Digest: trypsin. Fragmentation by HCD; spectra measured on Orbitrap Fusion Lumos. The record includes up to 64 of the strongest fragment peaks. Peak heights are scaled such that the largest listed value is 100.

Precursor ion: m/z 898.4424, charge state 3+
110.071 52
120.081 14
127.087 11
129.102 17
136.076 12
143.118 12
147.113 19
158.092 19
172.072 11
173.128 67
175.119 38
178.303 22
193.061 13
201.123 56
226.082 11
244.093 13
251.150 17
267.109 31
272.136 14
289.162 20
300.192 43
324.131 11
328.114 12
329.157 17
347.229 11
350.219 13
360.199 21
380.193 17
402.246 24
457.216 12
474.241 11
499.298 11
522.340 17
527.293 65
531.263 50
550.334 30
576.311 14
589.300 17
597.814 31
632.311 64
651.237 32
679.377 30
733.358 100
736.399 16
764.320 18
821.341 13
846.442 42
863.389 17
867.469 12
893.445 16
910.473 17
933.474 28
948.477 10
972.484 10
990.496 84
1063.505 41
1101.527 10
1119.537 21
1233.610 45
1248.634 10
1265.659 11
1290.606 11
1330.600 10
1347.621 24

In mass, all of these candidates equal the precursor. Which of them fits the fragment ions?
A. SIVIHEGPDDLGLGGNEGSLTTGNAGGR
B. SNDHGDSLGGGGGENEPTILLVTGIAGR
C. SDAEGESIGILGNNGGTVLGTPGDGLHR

Selected: A, SIVIHEGPDDLGLGGNEGSLTTGNAGGR.

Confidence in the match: 0.99
Labelled peaks: 175.119 (y1); 289.162 (y3); 360.199 (y4); 474.241 (y5); 531.263 (y6); 632.311 (y7); 733.358 (y8); 846.442 (y9); 933.474 (y10); 990.496 (y11); 1119.537 (y12); 1290.606 (y14); 1347.621 (y15); 201.123 (b2); 300.192 (b3); 550.334 (b5); 679.377 (b6); 736.399 (b7); 948.477 (b9); 1063.505 (b10); 1233.610 (b12); 158.092 (y1-NH3); 272.136 (y3-NH3); 457.216 (y5-NH3); 972.484 (y11-H2O); 1101.527 (y12-H2O); 1330.600 (y15-NH3); 173.128 (a2); 522.340 (a5); 172.072 (int GN); 226.082 (int NE-H2O); 244.093 (int NE); 251.150 (int IH); 267.109 (int HE); 324.131 (int HEG); 328.114 (int PDD); 350.219 (int VIH); 380.193 (int IHE); 110.071 (immonium H)